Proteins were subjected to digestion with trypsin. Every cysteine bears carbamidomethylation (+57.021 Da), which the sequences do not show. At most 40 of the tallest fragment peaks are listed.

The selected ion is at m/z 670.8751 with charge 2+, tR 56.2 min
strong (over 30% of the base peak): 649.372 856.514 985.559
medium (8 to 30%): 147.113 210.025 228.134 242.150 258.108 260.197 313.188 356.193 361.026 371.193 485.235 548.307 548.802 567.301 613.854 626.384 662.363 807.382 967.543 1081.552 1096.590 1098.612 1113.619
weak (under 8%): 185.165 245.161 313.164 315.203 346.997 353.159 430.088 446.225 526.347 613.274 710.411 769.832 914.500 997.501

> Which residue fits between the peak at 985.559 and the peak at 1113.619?
They sit 128.060 apart, and that matches glutamine (Q) (residue mass 128.059).

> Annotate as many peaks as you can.
y1 147.113
b2 228.134
internal LQ 242.150
internal QE 258.108
y2 260.197
b3 356.193
internal LQE 371.193
b4 485.235
y9-H2O²⁺ 548.307
y9-NH3²⁺ 548.802
y10²⁺ 613.854
precursor-NH3²⁺ 662.363
internal PEIKEI 710.411
b7-NH3 807.382
y7 856.514
y8-H2O 967.543
y8 985.559
b9 1081.552
y9-NH3 1096.590
y9 1113.619

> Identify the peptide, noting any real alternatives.
[Carbamyl]-ALQEPEIKEIK
Confidence: fairly confident, 85%
Close rivals: nothing close

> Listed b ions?
b2, b3, b4 and b9.